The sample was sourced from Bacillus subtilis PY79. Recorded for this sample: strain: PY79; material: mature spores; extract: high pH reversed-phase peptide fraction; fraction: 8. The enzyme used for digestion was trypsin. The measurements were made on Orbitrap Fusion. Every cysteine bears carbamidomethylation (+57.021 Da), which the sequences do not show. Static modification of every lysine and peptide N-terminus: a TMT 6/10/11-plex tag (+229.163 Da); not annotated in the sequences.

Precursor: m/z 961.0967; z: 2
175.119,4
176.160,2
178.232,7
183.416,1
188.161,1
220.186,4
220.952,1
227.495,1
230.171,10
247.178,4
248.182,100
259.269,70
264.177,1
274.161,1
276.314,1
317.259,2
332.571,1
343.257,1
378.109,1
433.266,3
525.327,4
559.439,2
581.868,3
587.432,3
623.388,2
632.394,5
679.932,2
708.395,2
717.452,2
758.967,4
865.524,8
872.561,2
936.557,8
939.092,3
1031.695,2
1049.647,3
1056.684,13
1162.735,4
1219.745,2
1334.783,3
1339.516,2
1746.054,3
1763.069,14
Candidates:
* KYDAIITLGTVIR: 99%
PTMs: only the fixed ones
Precursor error: -1.3 ppm
Matched intensity: 25%
Backbone bonds with an ion: 8 of 12
Fragment assignments:
175.119,4 [y1]
176.160,2 [none]
178.232,7 [none]
183.416,1 [none]
188.161,1 [none]
220.186,4 [none]
220.952,1 [none]
227.495,1 [none]
230.171,10 [tag ion]
247.178,4 [none]
248.182,100 [none]
259.269,70 [none]
264.177,1 [none]
274.161,1 [none]
276.314,1 [none]
317.259,2 [none]
332.571,1 [none]
343.257,1 [none]
378.109,1 [none]
433.266,3 [none]
525.327,4 [none]
559.439,2 [a1]
581.868,3 [b6++]
587.432,3 [b1]
623.388,2 [b7-H2O++]
632.394,5 [b7++]
679.932,2 [b8-H2O++]
708.395,2 [none]
717.452,2 [b9++]
758.967,4 [b10-H2O++]
865.524,8 [b3]
872.561,2 [y8]
936.557,8 [b4]
939.092,3 [none]
1031.695,2 [none]
1049.647,3 [b5]
1056.684,13 [y10]
1162.735,4 [b6]
1219.745,2 [none]
1334.783,3 [y12]
1339.516,2 [none]
1746.054,3 [none]
1763.069,14 [none]